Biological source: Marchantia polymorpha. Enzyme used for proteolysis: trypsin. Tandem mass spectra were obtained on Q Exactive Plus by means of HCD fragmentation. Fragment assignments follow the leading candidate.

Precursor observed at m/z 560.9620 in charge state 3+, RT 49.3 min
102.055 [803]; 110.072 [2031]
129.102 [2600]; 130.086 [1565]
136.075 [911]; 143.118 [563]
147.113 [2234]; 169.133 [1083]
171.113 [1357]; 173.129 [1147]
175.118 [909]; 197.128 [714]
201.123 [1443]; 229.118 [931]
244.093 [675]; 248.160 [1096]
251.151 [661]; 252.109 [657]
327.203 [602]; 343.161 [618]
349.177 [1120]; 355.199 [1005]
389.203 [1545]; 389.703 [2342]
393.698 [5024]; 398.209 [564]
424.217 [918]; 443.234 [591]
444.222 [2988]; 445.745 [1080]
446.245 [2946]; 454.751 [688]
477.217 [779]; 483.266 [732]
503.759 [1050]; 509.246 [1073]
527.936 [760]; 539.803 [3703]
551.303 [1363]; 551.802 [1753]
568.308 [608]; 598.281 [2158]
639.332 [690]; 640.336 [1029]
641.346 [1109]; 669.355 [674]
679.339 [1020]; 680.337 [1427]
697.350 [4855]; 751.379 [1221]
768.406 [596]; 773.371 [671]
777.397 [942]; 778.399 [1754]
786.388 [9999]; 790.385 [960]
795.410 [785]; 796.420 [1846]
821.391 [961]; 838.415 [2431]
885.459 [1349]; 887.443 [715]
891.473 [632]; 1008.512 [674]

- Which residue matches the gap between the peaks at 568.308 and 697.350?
  The gap is 129.042, which matches glutamate (E), residue mass 129.043.

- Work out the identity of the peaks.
  147.113 is y1 +K; 424.217 is y3 +NY; 786.388 is y6 +PQH; 393.698 is y6²⁺; 885.459 is y7 +V; 443.234 is y7²⁺; 527.936 is y14³⁺; 197.128 is b2 +VP; 355.199 is b4 +TG; 568.308 is b6 +VN; 697.350 is b7 +E; 796.420 is b8 +V; 129.102 is y1-H2O; 130.086 is y1-NH3; 679.339 is b7-H2O; 169.133 is a2; 327.203 is a4; 669.355 is a7; 201.123 is internal-EV-CO; 229.118 is internal-EV; 244.093 is internal-NE; 252.109 is internal-HN; 343.161 is internal-VNE; 477.217 is internal-PQHN; 598.281 is internal-PTGVNE; 102.055 is imm. E; 110.072 is imm. H; 136.075 is imm. Y

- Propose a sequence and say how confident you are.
  VPTGVNEVVPQHNYK
ID confidence: 0.98